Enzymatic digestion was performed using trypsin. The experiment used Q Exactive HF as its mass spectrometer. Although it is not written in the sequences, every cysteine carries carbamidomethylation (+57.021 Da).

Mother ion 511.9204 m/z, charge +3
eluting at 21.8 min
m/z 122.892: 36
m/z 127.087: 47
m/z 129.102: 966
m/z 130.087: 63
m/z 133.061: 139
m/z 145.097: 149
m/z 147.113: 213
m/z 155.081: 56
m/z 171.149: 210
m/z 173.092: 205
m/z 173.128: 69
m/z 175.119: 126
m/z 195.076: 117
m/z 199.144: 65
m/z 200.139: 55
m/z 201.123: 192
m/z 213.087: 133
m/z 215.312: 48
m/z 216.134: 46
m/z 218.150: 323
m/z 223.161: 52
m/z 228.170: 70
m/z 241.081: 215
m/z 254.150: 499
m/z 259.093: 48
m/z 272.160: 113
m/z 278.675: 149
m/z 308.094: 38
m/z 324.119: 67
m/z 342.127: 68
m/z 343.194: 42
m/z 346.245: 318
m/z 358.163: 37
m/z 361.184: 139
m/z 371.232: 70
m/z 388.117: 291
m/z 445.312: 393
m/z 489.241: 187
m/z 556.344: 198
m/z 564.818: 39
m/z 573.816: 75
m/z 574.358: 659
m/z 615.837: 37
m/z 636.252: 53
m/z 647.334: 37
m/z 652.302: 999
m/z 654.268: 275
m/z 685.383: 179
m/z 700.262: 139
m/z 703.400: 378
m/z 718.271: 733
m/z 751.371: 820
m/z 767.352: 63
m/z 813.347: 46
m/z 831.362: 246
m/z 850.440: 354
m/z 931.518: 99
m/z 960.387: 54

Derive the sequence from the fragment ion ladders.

The precursor is at m/z 511.9204, its charge is 3+, and its neutral mass is 1532.739 Da.

The y-ion series, read from the C-terminus, with a start of 19.018 (water plus a proton):
y1 147.113: +128.095 = K
y2 218.150: +71.037 = A
y3 346.245: +128.095 = K
y4 445.312: +99.067 = V
y5 574.358: +129.046 = E
y6 703.400: +129.042 = E
y8 931.518: +228.118 = possibly D + L/I, or E + V
From the final y ion to the whole peptide (MH+): 602.23 = an unassigned stretch

The b series goes from the N-terminus, and its starting value is a proton (1.007):
b(n) 241.081: +240.074 = an unassigned stretch
b(n) 388.117: +147.036 = M(+15.99)
b(n) 718.271: +330.154 = an unassigned stretch
b(n) 831.362: +113.091 = L/I
b(n) 960.387: +129.025 = E

Joining the ladders at b 388.117 and y 931.518: 215.12 = possibly K + S
Joining the ladders at b 718.271 and y 931.518: 115.04 = D

Reading, N- to C-terminus: [gap 240.074]M[Oxidation][gap 215.12]DLEEVKAK (unresolved stretches are given as masses). L stands for leucine or isoleucine, which have the same mass.

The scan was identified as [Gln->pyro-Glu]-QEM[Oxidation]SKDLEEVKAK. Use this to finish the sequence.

Gap 240.074 -> [Gln->pyro-Glu]-QE (240.075)
Gap 215.12 -> SK (215.127)
Total: 1532.739 Da calculated, 1532.739 Da from the precursor.

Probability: 0.99
Fragment matches:
147.11,y1
218.15,y2
346.25,y3
445.31,y4
223.16,y4++
574.36,y5
703.40,y6
931.52,y8
573.82,y10++
647.33,y11++
241.08,b2
388.12,b3
718.27,b6
831.36,b7
960.39,b8
129.10,y1-H2O
130.09,y1-NH3
200.14,y2-H2O
201.12,y2-NH3
556.34,y5-H2O
278.68,y5-H2O++
685.38,y6-H2O
343.19,y6-H2O++
564.82,y10-H2O++
324.12,b3-CH4SO
700.26,b6-H2O
767.35,b7-CH4SO
813.35,b7-H2O
213.09,a2
216.13,int. SK
228.17,int. VK
259.09,int. EE
358.16,int. DLE